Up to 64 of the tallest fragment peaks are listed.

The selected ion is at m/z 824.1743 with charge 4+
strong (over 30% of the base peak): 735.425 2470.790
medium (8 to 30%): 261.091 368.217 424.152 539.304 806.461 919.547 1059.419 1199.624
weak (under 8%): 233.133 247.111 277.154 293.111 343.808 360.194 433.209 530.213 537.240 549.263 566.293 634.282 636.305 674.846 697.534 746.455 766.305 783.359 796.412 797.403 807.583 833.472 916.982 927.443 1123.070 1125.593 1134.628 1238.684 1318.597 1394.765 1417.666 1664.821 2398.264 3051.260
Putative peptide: MEYLVM(ox)LPGPTNVPNRVMNAMLAPVINHR
Match confidence: probable, 90%
Modified residues: oxidation on M6
Molecular formula: C144H237N41O39S4
Monoisotopic mass: 3292.6705 Da
Mass error: -0.7 ppm
Share of listed intensity explained: 61%
Backbone bonds with an ion: 10 of 28
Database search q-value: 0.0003
Protein: Uncharacterized aminotransferase OR putativesoluble hydrogenase, small subunit (NVIE_011960, A0A060HFQ8)
Position in protein: 1-29
Neutral mass: 3292.668 Da
Marked peaks: 247.111 (internal-VM(ox)) | 261.091 (b2) | 277.154 (internal-YL) | 293.111 (internal-EY) | 360.194 (internal-LVM(ox)) | 368.217 (y6^2) | 424.152 (b3) | 537.240 (b4) | 539.304 (y4) | 566.293 (internal-PGPTNV) | 636.305 (b5) | 735.425 (y6) | 806.461 (y7) | 916.982 (y16^2) | 919.547 (y8) | 1199.624 (y22^2) | 2398.264 (y22)

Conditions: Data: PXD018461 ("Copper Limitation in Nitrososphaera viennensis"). Species: Nitrososphaera viennensis EN76. Sample details: strain: EN76; material: cells; treatment: copper limitation (TETA chelator); time: 13 days; extract: TRIzol protein extract. For digestion, trypsin was used. What were the spectra measured on? Q Exactive Plus. Fragment m/z values are singly charged equivalents where a charge could be assigned, and as recorded otherwise.